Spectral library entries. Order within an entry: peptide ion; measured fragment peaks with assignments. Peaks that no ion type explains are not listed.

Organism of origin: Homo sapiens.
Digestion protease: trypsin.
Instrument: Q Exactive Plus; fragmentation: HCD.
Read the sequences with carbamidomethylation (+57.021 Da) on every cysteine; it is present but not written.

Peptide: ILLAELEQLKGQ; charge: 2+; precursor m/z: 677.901
101.071 ... 179 (imm(Q))
147.076 ... 98 (y1+)
157.133 ... 108 (LA-CO internal)
185.128 ... 151 (LA internal)
199.180 ... 741 (a2+)
227.175 ... 999 (b2+)
314.170 ... 194 (LAE internal)
332.193 ... 401 (y3+)
340.258 ... 231 (b3+)
427.255 ... 182 (LLAE internal)
445.277 ... 177 (y4+)
573.334 ... 122 (y5+)
702.379 ... 201 (y6+)
798.428 ... 98 (y7-NH3+)
815.458 ... 210 (y7+)
944.508 ... 280 (y8+)
1015.542 ... 350 (y9+)
1128.629 ... 276 (y10+)
Confidence in the match: 99%

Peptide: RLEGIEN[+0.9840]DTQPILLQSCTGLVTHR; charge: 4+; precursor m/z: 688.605
201.123 ... 129 (VT internal)
211.144 ... 388 (PI internal)
230.114 ... 167 (TQ internal)
231.061 ... 124 (N[+0.9840]D internal)
324.227 ... 326 (PIL internal)
399.234 ... 116 (b3+)
413.227 ... 316 (y3+)
437.313 ... 123 (PILL internal)
456.258 ... 160 (b4+)
512.299 ... 183 (y4+)
515.252 ... 120 (b9++)
541.346 ... 144 (a5+)
569.340 ... 630 (b5+)
571.273 ... 119 (y10-NH3++)
636.328 ... 194 (y11++)
682.399 ... 137 (y6+)
692.870 ... 218 (y12++)
693.371 ... 232 (y12++ M+1)
698.386 ... 537 (b6+)
783.452 ... 182 (y7+)
797.939 ... 999 (y14++)
813.408 ... 237 (b7+)
928.433 ... 597 (b8+)
943.474 ... 178 (y8+)
1011.469 ... 145 (b9-H2O+)
1029.491 ... 186 (b9+)
1030.508 ... 508 (y9+)
1157.539 ... 325 (b10+)
1158.560 ... 488 (y10+)
1271.643 ... 287 (y11+)
Confidence in the match: 99%